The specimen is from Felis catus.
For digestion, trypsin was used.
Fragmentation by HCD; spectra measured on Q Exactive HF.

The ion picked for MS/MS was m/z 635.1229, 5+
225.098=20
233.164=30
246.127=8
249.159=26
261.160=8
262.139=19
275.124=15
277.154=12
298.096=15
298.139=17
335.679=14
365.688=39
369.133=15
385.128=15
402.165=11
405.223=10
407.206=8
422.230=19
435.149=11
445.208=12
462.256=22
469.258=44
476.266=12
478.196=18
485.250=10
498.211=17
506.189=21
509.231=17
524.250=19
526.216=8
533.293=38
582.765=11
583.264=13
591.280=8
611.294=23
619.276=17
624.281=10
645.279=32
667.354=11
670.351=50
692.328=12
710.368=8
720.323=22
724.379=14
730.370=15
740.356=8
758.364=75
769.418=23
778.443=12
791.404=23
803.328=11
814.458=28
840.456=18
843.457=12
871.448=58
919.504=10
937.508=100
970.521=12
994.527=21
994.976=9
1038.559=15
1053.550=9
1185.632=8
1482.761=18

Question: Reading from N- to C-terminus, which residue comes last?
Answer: Residue: lysine (K).

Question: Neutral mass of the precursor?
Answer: A neutral mass of 3170.578 Da follows from (m/z − 1.00728) × 5.

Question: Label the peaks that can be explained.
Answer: y_2 262.14, y_4 462.26, y_5 533.29, y_6 670.35, y_6(2+) 335.68, y_7 769.42, y_8 840.46, y_9 937.51, y_9(2+) 469.26, y_10 1038.56, y_11 1185.63, y_14 1482.76, b_2 261.16, b_4 485.25, b_5 645.28, b_6 758.36, b_7 871.45, b_8 970.52, y_9-H2O 919.50, b_6-H2O 740.36, b_9-H2O 1053.55, a_2 233.16, a_6 730.37, a_7 843.46, internal-SH 225.10, internal-HH 275.12, internal-HC[Carbamidomethyl] 298.10, internal-PAE 298.14, internal-AC[Carbamidomethyl]H 369.13, internal-SHC[Carbamidomethyl] 385.13, internal-PAVH 405.22, internal-PAEF 445.21, internal-LSHC[Carbamidomethyl] 498.21, internal-AC[Carbamidomethyl]HH 506.19

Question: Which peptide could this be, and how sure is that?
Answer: {"FLSHC[Carbamidomethyl]LLVTLAC[Carbamidomethyl]HHPAEFTPAVHASLDK": "99%"}

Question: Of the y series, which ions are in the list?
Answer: y2, y4, y5, y6, y7, y8, y9, y10, y11 and y14.

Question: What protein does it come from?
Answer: Hemoglobin subunit alpha (HBA, P07405), residues 100 to 127 (not unique: other genes encoding it, 2).